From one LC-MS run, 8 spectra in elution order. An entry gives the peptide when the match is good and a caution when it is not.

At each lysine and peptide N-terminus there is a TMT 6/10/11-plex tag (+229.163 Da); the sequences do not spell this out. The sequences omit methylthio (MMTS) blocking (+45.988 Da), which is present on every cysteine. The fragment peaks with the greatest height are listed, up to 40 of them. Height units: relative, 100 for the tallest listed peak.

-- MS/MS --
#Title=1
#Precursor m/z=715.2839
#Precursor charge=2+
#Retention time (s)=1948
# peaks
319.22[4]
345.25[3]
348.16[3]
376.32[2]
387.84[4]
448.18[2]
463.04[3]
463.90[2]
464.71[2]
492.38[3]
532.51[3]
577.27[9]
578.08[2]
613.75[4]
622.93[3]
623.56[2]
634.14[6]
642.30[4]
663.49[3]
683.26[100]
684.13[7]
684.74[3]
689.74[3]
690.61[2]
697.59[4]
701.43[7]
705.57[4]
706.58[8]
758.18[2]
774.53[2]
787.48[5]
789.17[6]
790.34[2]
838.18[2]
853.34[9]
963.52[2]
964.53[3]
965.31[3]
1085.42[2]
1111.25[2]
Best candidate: DM(ox)PCDEESGR, 0.90
Mods: oxidation on M2 | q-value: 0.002 | Source protein: Laminin subunit beta-3 (LAMB3, Q13751) | Protein's organism: Homo sapiens
Peak assignments: 319.22 y3, 345.25 b1, 448.18 y4, 492.38 b2, 577.27 y5, 578.08 y5 isotope, 706.58 precursor-H2O++, 853.34 b5, 964.53 b6-H2O, 1111.25 b7

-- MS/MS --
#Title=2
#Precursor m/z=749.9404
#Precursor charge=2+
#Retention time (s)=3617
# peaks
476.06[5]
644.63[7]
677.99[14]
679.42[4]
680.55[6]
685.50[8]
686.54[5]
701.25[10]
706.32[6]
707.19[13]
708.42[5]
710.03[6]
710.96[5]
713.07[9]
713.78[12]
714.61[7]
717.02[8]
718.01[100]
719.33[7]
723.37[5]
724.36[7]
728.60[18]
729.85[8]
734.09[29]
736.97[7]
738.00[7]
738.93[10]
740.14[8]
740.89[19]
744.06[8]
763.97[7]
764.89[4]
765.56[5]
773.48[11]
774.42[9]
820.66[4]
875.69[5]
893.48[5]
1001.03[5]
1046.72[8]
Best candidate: ASFSVVGM(ox)VK, 0.60
Peak assignments: 679.42 y4, 740.89 precursor-H2O++, 820.66 b6

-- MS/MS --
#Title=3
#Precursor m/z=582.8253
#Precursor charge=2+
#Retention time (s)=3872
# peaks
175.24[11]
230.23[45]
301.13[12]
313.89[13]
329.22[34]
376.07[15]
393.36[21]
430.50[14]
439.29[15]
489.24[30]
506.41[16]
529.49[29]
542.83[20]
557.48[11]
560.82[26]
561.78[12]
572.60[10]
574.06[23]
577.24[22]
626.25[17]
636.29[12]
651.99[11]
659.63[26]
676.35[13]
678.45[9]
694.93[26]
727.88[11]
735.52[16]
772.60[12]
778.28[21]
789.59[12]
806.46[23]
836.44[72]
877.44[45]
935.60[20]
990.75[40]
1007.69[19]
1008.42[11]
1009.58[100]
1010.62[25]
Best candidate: VTVCQALR, 0.99
Mods: only the fixed ones | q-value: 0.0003 | Source protein: RRP12-like protein (RRP12, Q5JTH9) | Protein's organism: Homo sapiens
Peak assignments: 175.24 y1, 301.13 a1, 329.22 b1, 430.50 b2, 529.49 b3, 574.06 precursor-H2O++, 636.29 y5, 678.45 b4, 735.52 y6, 806.46 b5, 836.44 y7, 877.44 b6, 990.75 b7

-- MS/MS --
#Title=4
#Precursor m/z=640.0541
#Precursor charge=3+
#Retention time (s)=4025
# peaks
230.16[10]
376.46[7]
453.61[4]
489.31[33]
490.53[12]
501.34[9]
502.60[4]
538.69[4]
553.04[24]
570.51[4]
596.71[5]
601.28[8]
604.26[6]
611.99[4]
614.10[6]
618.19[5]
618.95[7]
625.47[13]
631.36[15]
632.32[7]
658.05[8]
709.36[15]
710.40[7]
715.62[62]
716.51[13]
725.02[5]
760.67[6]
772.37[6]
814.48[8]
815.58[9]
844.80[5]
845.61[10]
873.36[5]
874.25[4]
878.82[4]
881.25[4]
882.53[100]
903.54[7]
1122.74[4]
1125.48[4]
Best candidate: GITPCKPIDIK, 0.99
Mods: only the fixed ones | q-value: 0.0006 | Source protein: Dihydroxyacetone phosphate acyltransferase (GNPAT, O15228) | Protein's organism: Homo sapiens
Peak assignments: 489.31 y2, 501.34 b3, 553.04 b6++, 601.28 b7++, 604.26 y3, 658.05 b8++, 709.36 y8++, 715.62 b9++, 814.48 y5

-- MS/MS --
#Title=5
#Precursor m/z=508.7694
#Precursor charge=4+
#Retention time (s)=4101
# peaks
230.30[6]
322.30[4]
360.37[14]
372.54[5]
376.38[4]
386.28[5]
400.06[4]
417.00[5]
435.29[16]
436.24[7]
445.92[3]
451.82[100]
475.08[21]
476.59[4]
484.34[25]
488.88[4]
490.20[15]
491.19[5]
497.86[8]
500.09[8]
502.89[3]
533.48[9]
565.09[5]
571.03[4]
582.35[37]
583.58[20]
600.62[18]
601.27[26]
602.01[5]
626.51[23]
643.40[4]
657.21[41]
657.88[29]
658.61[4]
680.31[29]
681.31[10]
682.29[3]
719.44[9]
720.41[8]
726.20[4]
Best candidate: CGEDYKLHFIFR, 0.99
Mods: only the fixed ones | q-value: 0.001
Peak assignments: 322.30 y2, 360.37 y5++, 417.00 y6++, 435.29 y3, 451.82 y8+++, 490.20 y9+++, 582.35 y4, 601.27 b6++, 657.21 b7++, 680.31 b4, 681.31 b4 isotope, 719.44 y5

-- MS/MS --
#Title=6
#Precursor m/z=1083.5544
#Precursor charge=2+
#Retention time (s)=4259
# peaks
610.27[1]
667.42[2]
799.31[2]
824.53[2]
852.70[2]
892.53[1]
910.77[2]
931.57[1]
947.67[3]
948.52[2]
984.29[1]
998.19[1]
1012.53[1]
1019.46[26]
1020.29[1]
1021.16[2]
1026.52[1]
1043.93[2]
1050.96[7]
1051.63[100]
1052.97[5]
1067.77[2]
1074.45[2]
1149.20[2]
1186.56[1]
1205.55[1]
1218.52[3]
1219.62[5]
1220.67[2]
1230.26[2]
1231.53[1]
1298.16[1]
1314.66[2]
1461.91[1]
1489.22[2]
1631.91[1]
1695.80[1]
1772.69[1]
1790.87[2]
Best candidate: LQSFFGGTVM(ox)GESGM(ox)K, 0.90
Mods: oxidation on M10 and oxidation on M15 | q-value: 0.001 | Source protein: Integrin alpha-3 (ITGA3, P26006) | Protein's organism: Homo sapiens
Peak assignments: 667.42 y4, 852.70 b5, 892.53 b6-NH3, 1074.45 precursor-H2O++, 1790.87 b15

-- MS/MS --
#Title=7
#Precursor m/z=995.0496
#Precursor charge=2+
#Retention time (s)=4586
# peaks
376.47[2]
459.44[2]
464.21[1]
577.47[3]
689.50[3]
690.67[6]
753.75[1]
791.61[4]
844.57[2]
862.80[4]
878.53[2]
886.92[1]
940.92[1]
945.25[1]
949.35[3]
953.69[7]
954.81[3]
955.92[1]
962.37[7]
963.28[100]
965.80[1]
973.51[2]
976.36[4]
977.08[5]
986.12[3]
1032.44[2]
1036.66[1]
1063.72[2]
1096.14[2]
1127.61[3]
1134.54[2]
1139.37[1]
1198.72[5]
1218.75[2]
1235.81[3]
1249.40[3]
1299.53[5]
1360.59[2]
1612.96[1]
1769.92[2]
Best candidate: FSLLTASSSITEM(ox)K, 0.99
Mods: oxidation on M13 | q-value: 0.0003 | Source protein: Brefeldin A-inhibited guanine nucleotide-exchange protein 2 (ARFGEF2, Q9Y6D5) | Protein's organism: Homo sapiens
Peak assignments: 376.47 y1, 577.47 b3, 690.67 b4, 791.61 b5, 862.80 b6, 953.69 y6, 954.81 y6 isotope, 986.12 precursor-H2O++, 1036.66 b8, 1127.61 y8, 1198.72 y9, 1218.75 b10-H2O

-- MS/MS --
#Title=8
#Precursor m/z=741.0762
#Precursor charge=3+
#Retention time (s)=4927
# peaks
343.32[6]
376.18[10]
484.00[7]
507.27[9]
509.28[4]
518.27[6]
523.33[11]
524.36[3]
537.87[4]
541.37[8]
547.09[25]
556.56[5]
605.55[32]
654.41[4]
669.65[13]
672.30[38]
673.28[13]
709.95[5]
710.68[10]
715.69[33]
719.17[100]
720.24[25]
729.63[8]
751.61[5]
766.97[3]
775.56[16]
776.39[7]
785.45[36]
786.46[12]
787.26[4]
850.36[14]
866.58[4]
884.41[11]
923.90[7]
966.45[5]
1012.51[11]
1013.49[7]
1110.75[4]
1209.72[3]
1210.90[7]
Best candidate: IPTPLNTSGVQVICM(ox)K, 0.99
Mods: oxidation on M15 | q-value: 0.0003 | Source protein: AP-2 complex subunit mu (AP2M1, Q96CW1) | Protein's organism: Homo sapiens
Peak assignments: 343.32 b1, 376.18 y1, 518.27 b8-H2O++, 523.33 y2, 524.36 y2 isotope, 541.37 b3, 547.09 b9-H2O++, 605.55 b10++, 669.65 b11++, 672.30 y3, 673.28 y3 isotope, 709.95 b12-H2O++, 719.17 b12++, 751.61 b5, 775.56 b13++, 785.45 y4, 786.46 y4 isotope, 850.36 b14++, 884.41 y5, 966.45 b7, 1012.51 y6, 1013.49 y6 isotope, 1110.75 b9, 1209.72 b10

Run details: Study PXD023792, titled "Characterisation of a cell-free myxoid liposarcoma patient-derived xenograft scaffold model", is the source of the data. Biological source: Homo sapiens. For digestion, trypsin was used. Measured on Orbitrap Fusion (CID). Fragment masses are of low resolution, good to about 0.5 m/z.